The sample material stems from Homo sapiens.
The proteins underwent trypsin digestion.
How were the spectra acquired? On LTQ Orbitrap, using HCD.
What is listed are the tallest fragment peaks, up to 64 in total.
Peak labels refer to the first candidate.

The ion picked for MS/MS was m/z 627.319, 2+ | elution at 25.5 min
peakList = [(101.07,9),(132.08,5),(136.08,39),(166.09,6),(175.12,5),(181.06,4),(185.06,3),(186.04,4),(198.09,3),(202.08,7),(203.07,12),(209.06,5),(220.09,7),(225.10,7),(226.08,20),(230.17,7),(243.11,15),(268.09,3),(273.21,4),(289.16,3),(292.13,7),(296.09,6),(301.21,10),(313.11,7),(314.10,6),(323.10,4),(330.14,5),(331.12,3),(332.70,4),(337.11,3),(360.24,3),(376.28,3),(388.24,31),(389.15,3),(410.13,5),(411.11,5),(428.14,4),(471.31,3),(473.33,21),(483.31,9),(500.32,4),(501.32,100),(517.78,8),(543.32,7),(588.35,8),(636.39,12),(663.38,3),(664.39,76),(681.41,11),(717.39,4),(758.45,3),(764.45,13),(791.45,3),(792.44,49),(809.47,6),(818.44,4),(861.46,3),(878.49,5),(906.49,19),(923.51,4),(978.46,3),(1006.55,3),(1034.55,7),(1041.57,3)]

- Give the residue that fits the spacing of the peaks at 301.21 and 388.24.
  They sit 87.03 apart, and that matches serine (S) (residue mass 87.03).

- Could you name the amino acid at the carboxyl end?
  It is serine (S).

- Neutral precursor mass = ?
  The value is 1252.623 Da, the product of (m/z − 1.00728) and 2.

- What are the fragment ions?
  imm Q: 101.07
imm Y: 136.08
y2-H2O: 202.08
y2-NH3: 203.07
y2: 220.09
tag ion: 230.17
int QN: 243.11
a1: 273.21
int YQ: 292.13
b1: 301.21
y3-H2O: 330.14
y3-NH3: 331.12
a2: 360.24
b2: 388.24
a3: 473.33
b3-H2O: 483.31
b3: 501.32
a4: 636.39
b4: 664.39
a5: 764.45
b5: 792.44
a6: 878.49
b6: 906.49
a7: 1006.55
b7: 1034.55

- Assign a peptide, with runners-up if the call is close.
  (+229.16)-ASIYQNQNS, firm, 99%